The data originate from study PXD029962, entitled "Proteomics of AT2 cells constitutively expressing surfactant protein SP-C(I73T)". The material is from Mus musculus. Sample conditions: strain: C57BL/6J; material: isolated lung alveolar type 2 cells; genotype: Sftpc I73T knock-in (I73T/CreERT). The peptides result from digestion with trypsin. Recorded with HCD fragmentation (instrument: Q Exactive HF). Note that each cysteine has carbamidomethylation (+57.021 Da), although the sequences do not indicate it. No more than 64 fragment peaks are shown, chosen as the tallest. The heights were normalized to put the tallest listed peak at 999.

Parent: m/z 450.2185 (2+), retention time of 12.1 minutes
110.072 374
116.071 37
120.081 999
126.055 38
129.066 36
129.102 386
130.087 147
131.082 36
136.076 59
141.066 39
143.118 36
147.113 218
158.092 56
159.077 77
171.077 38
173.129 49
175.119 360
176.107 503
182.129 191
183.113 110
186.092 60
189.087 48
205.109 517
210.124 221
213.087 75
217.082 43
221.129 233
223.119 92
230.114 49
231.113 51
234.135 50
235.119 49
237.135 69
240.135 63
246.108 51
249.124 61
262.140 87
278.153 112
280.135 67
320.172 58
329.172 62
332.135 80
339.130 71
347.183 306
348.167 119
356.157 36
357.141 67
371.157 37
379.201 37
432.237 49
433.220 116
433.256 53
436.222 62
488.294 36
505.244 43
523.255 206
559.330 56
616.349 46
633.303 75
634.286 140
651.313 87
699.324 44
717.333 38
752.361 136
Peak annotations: y1 +K 147.113; y2 +M 278.153; y3 +T 379.201; y4 +G 436.222; y5 +S 523.255; y6 +Q 651.313; y7 +T 752.361; b2 +FT 249.124; y1-18 129.102; y1-17 130.087; y5-18 505.244; y6-18 633.303; y6-17 634.286; b2-18 231.113; a2 221.129; int. SGT 246.108; immonium F 120.081
Putative IDs:
#1 FTQSGTMK (very high)
Modifications: none; Matched intensity: 39%; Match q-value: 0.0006; Neutral mass: 898.422 Da